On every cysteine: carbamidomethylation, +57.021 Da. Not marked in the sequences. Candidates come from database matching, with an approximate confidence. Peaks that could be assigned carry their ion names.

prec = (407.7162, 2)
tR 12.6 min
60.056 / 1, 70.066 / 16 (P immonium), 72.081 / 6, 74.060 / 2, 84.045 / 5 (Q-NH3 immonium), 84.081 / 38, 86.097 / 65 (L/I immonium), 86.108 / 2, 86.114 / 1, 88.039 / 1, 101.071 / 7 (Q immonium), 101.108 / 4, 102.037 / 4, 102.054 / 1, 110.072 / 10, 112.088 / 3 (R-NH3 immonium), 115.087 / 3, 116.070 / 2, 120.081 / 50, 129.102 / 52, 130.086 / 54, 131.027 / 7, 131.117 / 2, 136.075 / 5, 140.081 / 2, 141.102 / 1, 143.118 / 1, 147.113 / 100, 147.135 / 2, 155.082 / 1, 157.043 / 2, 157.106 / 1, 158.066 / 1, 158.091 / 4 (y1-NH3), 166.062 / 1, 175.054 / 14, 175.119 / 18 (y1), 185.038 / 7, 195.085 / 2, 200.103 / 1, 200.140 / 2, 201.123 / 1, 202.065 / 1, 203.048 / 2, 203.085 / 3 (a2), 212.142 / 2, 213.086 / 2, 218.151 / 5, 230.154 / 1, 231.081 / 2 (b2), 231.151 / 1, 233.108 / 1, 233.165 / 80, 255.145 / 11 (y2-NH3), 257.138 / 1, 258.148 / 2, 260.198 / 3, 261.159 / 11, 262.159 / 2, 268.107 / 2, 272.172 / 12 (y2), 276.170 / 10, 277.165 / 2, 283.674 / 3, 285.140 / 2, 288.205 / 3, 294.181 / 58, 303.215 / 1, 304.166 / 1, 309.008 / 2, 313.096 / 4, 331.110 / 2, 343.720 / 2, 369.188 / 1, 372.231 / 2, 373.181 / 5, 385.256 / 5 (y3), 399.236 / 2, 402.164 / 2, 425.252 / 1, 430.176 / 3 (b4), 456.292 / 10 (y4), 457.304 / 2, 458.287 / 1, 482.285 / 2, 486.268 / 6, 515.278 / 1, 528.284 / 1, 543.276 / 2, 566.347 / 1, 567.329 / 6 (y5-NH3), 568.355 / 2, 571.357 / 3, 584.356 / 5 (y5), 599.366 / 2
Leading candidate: M(ox)T(-h2o)QALPR
Probability correct: 70%
Precursor neutral mass: 813.418 Da

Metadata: The sample was taken from Mus musculus. The protease used was trypsin. Measured on LTQ Orbitrap Velos (HCD).